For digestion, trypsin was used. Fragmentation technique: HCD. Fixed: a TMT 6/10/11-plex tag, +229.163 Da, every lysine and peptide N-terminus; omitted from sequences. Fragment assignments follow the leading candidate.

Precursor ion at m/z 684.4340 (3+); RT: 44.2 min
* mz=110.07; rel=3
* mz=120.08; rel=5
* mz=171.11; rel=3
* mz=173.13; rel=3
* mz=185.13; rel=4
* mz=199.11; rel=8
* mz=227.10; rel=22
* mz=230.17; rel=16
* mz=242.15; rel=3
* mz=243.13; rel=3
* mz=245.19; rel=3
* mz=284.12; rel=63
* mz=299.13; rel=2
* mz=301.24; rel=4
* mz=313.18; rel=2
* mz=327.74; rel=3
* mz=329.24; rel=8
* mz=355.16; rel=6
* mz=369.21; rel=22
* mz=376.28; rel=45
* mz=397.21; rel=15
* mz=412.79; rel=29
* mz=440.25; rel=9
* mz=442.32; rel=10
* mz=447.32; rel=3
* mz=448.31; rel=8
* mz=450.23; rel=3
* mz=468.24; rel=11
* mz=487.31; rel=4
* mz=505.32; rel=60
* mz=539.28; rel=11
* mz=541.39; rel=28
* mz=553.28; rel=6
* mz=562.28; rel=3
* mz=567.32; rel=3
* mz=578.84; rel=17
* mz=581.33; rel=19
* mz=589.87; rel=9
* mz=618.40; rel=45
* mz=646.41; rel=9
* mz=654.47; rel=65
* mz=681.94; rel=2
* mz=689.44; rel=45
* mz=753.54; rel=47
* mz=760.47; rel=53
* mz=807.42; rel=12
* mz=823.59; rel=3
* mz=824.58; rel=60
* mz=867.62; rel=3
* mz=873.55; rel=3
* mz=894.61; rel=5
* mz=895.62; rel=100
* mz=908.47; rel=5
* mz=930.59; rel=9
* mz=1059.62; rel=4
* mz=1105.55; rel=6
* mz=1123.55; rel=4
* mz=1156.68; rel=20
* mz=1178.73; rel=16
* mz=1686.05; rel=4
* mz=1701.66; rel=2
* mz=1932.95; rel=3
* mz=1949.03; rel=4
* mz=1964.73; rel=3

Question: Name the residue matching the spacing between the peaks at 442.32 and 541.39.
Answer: The distance between the peaks is 99.07, which fits the residue mass of valine (V), 99.07.

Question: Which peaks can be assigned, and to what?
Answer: y(1) +K = 376.28 | y(2) +E = 505.32 | y(3) +L = 618.40 | y(4) +A = 689.44 | y(5) +A = 760.47 | y(6) +I = 873.55 | y(7) +G = 930.59 | y(8) +E = 1059.62 | y(9) +P = 1156.68 | y(9)^2+ = 578.84 | b(1) +V = 329.24 | b(2) +L = 442.32 | b(3) +V = 541.39 | b(4) +L = 654.47 | b(5) +V = 753.54 | b(6) +A = 824.58 | b(7) +A = 895.62 | b(10) +PEG = 1178.73 | y(2)-H2O = 487.31 | a(1) = 301.24 | a(7) = 867.62 | internal VA = 171.11 | internal IA = 185.13 | internal PE-CO = 199.11 | internal PE = 227.10 | internal VAA = 242.15 | internal LE = 243.13 | internal PEG = 284.12 | internal APEG = 355.16 | internal PEGI = 397.21 | internal PEGIA = 468.24 | internal PEGIAA = 539.28 | cleaved tag = 230.17

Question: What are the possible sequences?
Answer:
#1 VLVLVAAPEGIAALEK	probable, 90%

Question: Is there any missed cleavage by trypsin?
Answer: There are none.

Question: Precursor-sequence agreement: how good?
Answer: The calculated m/z is 684.4342, so the error is -0.3 ppm.